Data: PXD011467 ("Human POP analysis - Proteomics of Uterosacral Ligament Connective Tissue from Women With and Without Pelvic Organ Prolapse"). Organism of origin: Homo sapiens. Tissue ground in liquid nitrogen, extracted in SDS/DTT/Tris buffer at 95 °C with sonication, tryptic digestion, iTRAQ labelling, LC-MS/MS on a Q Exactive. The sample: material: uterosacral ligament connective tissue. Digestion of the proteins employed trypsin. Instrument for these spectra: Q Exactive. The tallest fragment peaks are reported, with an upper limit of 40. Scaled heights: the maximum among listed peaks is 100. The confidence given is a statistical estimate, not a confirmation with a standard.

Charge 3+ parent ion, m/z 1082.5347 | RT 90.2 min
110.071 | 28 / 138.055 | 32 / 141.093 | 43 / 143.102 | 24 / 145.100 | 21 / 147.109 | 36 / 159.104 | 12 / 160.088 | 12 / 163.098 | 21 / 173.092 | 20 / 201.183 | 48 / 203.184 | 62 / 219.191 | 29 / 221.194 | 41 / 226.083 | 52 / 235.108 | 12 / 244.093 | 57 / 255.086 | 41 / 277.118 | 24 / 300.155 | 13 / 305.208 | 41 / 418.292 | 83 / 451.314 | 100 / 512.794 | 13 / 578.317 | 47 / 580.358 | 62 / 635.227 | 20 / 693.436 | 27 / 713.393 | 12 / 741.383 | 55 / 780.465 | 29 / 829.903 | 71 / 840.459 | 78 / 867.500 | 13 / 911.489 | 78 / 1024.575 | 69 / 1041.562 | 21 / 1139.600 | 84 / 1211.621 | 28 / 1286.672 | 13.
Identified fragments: y4 at 780.47 | y5 at 867.50 | y7 at 1041.56 | b1 at 418.29 | b2 at 578.32 | b3 at 741.38 | b4 at 840.46 | b5 at 911.49 | b6 at 1024.58 | b7 at 1139.60 | b8 at 1286.67 | a3 at 713.39 | ALD internal at 300.16 | cleaved tag at 305.21
Suggested sequence: [iTRAQ8plex]-LC[Carbamidomethyl]YVALDFEQEMATAASSSSLEK[iTRAQ8plex]S - probable
Modified residues: an iTRAQ 8-plex tag on the N-terminus, carbamidomethylation on C2 and an iTRAQ 8-plex tag on K23
Monoisotopic mass: 3244.6093 Da
Error: -8.3 ppm
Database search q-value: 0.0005
Cleavage: one end was not made by the enzyme